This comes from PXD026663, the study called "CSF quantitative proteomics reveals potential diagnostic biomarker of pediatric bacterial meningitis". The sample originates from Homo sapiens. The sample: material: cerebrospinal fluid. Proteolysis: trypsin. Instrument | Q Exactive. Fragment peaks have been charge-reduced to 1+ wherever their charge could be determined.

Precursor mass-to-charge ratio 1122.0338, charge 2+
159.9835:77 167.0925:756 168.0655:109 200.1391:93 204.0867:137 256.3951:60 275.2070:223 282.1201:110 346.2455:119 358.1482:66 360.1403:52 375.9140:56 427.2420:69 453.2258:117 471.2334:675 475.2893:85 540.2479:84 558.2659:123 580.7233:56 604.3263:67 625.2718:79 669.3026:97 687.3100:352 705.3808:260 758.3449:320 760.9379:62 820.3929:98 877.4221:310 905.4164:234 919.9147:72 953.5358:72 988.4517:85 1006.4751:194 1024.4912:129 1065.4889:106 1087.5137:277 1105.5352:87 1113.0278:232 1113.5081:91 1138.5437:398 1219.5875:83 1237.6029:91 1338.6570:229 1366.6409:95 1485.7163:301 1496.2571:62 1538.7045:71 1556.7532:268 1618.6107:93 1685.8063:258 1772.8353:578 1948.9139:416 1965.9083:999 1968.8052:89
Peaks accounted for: 275.2070 (y2 +KK), 346.2455 (y3 +A), 475.2893 (y4 +E), 604.3263 (y5 +E), 705.3808 (y6 +T), 820.3929 (y7 +D), 877.4221 (y8 +G), 1024.4912 (y9 +F), 1138.5437 (y10 +N), 1237.6029 (y11 +V), 1338.6570 (y12 +T), 1485.7163 (y13 +F), 1556.7532 (y14 +A), 1685.8063 (y15 +E), 1772.8353 (y16 +S), 471.2334 (b3 +(cam)-LYH), 558.2659 (b4 +S), 687.3100 (b5 +E), 758.3449 (b6 +A), 905.4164 (b7 +F), 1006.4751 (b8 +T), 1105.5352 (b9 +V), 1219.5875 (b10 +N), 1366.6409 (b11 +F), 1538.7045 (b13 +GD), 453.2258 (b3-H2O), 540.2479 (b4-H2O), 669.3026 (b5-H2O), 988.4517 (b8-H2O), 1087.5137 (b9-H2O), 1113.0278 (parent-H2O^2), 1113.5081 (parent-NH3^2), 200.1391 (AK internal), 360.1403 (TEE internal)
Peptide: (cam)-LYHSEAFTVNFGDTEEAKK (prob. 60%); LYH(cam)SEAFTVNFGDTEEAKK (prob. 10%)
Localization is not certain.
Neutral mass: 2242.053 Da